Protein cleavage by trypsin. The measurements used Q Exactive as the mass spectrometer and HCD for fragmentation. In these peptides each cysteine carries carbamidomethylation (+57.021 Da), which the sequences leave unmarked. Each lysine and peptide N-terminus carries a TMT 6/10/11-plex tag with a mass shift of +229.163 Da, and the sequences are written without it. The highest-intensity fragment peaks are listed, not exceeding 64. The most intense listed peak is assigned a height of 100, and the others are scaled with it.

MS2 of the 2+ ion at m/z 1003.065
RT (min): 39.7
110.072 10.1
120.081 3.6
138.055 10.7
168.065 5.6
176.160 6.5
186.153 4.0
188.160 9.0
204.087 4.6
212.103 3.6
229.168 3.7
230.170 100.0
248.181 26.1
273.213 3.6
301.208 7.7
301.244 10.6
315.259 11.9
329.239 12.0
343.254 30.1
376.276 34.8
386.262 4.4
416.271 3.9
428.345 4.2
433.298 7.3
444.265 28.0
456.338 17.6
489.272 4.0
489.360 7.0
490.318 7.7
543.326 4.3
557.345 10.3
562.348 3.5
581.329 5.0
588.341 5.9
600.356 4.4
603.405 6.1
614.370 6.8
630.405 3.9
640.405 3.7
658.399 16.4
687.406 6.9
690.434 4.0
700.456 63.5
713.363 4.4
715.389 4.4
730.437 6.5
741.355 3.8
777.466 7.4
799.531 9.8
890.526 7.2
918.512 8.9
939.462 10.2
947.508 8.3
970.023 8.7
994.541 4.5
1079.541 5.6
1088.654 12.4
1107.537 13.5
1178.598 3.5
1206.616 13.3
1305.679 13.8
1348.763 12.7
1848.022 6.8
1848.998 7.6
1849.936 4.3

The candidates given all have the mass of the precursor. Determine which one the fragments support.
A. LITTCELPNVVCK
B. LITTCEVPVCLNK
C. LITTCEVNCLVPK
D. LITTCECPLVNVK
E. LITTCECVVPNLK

LITTCECVVPNLK (E). Matched b and y ions stand at 4 for A, 6 for B, 4 for C, 5 for D and 11 for E.

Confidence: 0.99
What each peak is:
m/z 230.17: whole tag
m/z 700.46: y4
m/z 376.28: y1
m/z 343.25: b1
m/z 456.34: b2
m/z 1305.68: b9
m/z 1107.54: b7
m/z 1206.62: b8
m/z 315.26: a1
m/z 799.53: y5
m/z 947.51: b6
m/z 489.36: y2
m/z 603.41: y3
m/z 1079.54: a7
m/z 428.35: a2